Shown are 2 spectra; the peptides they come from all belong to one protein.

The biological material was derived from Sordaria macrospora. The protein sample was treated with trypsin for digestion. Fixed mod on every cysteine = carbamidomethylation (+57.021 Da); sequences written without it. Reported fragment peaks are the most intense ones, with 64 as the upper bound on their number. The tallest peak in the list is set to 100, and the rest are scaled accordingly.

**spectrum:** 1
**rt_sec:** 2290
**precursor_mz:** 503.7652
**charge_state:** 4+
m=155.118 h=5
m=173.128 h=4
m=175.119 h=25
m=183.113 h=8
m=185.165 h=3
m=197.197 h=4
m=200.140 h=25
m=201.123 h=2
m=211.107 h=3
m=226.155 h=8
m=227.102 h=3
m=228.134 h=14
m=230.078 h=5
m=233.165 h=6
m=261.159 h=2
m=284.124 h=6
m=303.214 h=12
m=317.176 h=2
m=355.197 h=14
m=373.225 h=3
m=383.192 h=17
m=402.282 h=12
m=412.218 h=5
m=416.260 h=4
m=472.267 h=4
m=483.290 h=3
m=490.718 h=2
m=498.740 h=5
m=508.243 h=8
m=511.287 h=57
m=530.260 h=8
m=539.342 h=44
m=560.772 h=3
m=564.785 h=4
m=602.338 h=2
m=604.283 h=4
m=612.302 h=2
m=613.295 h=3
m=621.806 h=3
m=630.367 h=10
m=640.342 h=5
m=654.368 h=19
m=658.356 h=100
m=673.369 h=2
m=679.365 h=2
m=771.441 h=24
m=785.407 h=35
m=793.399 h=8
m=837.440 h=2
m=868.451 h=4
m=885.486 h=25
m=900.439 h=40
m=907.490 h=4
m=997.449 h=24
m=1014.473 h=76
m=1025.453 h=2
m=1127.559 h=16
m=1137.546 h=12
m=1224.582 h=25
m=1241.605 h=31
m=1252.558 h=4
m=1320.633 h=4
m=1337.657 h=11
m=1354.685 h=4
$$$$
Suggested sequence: KPEGVFLNINDMDHVKR, 99%
Identified fragments: [(658.356, "b6"), (1014.473, "y8"), (511.287, "b5"), (539.342, "y4"), (900.439, "y7"), (785.407, "y6"), (1241.605, "y10"), (1224.582, "y10-17"), (175.119, "y1"), (200.140, "LN-28 internal"), (885.486, "b8"), (997.449, "y8-17"), (771.441, "b7"), (654.368, "y5"), (383.192, "PEGV internal"), (1127.559, "y9"), (228.134, "LN internal"), (355.197, "b3"), (402.282, "y3"), (303.214, "y2"), (1337.657, "y11-17"), (530.260, "PEGVF internal"), (226.155, "b2"), (284.124, "PEG internal"), (233.165, "FL-28 internal"), (412.218, "b4"), (498.740, "y8-18^2+"), (230.078, "ND internal"), (640.342, "b6-18"), (1354.685, "y11"), (868.451, "b8-17"), (227.102, "PE internal"), (483.290, "a5"), (261.159, "FL internal"), (612.302, "y10-18^2+")]

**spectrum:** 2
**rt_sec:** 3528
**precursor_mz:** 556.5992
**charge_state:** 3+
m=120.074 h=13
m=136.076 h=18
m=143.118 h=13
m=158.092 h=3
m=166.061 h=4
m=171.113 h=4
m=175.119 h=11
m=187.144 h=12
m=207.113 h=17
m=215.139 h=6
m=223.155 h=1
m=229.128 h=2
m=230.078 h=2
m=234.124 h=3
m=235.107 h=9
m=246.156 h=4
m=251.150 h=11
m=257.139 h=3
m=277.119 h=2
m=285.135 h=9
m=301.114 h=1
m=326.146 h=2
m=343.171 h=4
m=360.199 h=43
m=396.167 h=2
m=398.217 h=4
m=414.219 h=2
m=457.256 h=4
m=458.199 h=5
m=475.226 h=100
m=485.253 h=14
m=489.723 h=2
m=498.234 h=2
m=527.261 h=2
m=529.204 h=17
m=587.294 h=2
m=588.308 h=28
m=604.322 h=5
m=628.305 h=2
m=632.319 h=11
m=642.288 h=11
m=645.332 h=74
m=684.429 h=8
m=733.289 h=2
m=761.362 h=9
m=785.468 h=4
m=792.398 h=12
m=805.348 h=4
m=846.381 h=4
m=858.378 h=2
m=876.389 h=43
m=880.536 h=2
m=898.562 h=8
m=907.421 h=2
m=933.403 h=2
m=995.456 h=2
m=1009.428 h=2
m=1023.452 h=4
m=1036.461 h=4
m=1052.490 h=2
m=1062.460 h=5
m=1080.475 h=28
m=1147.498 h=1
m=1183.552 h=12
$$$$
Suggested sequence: AYIHFEDFGLDNAR, 99%
Identified fragments: [(475.226, "y4"), (645.332, "y6"), (360.199, "y3"), (876.389, "b7"), (588.308, "y5"), (1080.475, "b9"), (136.076, "imm. Y"), (207.113, "a2"), (529.204, "HFED internal"), (485.253, "b4"), (143.118, "GL-28 internal"), (1183.552, "y10"), (792.398, "y7"), (632.319, "b5"), (251.150, "IH internal"), (175.119, "y1"), (235.107, "b2"), (761.362, "b6"), (285.135, "HF internal"), (1062.460, "b9-18"), (604.322, "a5"), (458.199, "y4-17"), (343.171, "y3-17"), (246.156, "y2"), (398.217, "IHF internal"), (1023.452, "b8"), (171.113, "GL internal"), (1036.461, "y9"), (457.256, "a4"), (257.139, "HF-28 internal"), (234.124, "b4-18^2+"), (158.092, "y1-17"), (230.078, "DN internal"), (907.421, "y8"), (858.378, "b7-18"), (1052.490, "a9"), (628.305, "y6-17"), (995.456, "a8"), (229.128, "y2-17"), (277.119, "FE internal"), (527.261, "IHFE internal"), (223.155, "IH-28 internal"), (301.114, "DNA internal")]

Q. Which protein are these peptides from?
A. Malic enzyme (SMACR_00563, A0A8S9A138).

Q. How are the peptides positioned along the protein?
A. KPEGVFLNINDMDHVKR (139-155), AYIHFEDFGLDNAR (260-273).

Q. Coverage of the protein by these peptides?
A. The covered part amounts to 31 of 611 residues (5%).